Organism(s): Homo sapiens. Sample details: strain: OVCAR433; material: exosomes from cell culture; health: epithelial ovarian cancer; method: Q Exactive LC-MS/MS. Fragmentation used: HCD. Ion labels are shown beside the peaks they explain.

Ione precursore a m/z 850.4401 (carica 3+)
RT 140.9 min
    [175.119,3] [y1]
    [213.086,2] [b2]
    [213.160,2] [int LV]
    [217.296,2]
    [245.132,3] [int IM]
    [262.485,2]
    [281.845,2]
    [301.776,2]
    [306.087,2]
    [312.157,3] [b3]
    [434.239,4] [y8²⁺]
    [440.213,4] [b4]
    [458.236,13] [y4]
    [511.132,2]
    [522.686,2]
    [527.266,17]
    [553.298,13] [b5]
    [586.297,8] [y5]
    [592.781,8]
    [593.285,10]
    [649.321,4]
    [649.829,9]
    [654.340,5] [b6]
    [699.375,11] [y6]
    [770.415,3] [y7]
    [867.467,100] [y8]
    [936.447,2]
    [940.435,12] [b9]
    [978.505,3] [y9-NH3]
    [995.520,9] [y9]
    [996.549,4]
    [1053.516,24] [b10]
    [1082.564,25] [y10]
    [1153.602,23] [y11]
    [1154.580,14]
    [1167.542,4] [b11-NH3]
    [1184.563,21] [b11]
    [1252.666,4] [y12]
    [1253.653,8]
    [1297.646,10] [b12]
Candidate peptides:
  PDVQITGN(deam)NIMLVASQPALQGPER	55%
  PDVQITGNN(deam)IMLVASQPALQGPER	45%
The fragments leave the site open.
Protein match: Basement membrane-specific heparan sulfate proteoglycan core protein (HSPG2, P98160)
Position in protein: 1433-1456
Precursor neutral mass: 2548.298 Da